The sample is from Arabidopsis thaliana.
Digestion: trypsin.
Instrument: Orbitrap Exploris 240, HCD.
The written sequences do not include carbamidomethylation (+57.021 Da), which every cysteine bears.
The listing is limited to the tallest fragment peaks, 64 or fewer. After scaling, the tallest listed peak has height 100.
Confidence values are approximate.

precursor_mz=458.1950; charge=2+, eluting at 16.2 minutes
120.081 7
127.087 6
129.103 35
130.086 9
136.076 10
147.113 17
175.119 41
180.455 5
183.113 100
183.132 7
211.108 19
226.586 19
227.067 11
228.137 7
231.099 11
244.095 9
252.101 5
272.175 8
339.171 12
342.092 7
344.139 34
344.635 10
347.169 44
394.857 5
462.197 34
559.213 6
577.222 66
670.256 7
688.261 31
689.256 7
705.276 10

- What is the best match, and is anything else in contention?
  (pyro)-QVQDDGDR
Certainty: 99%

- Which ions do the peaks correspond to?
  183.113 -> a2, 577.222 -> y5, 347.169 -> y3, 175.119 -> y1, 462.197 -> y4, 344.139 -> y6-H2O++, 688.261 -> y6-NH3, 211.108 -> b2, 339.171 -> b3, 705.276 -> y6, 344.635 -> y6-NH3++, 244.095 -> int(QD), 228.137 -> int(VQ), 559.213 -> y5-H2O